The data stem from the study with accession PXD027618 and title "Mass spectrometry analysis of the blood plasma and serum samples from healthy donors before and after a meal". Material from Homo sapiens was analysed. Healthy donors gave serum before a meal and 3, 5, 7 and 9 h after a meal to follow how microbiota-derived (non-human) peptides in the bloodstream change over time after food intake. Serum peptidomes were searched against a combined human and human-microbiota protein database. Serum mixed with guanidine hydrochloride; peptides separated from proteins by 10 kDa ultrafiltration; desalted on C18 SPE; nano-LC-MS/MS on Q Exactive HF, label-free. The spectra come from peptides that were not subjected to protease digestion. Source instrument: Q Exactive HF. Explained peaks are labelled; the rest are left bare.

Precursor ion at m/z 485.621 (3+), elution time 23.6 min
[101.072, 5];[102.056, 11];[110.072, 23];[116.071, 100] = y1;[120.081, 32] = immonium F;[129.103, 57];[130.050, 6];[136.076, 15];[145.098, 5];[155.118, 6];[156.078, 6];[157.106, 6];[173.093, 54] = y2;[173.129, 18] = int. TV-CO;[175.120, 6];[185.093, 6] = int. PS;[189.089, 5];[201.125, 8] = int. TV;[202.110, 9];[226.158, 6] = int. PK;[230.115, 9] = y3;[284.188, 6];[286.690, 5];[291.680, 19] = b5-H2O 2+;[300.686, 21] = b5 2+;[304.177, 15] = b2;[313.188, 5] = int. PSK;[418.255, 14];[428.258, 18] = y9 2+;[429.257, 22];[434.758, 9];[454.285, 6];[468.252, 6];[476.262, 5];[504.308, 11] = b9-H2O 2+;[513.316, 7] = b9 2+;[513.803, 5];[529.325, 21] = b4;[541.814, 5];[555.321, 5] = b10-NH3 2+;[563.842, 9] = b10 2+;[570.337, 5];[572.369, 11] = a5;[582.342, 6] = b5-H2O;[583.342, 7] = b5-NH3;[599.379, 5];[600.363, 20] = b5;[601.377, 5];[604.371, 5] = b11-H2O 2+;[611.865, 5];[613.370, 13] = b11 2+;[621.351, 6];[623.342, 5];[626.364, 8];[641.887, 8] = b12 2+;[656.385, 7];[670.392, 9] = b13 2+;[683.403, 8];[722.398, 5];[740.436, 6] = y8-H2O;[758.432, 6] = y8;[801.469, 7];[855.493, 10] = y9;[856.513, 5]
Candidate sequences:
* RFPKAPSKLTVGGP [99%]
Mods: none
Explained intensity: 60%
Bonds covered: 9 of 13
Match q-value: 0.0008
Protein match: FYN-binding protein 1 (FYB1, O15117)
Protein's organism: Homo sapiens
Precursor neutral mass: 1453.841 Da
Order taken from the database: R1-F2, P3-K4, S7-L9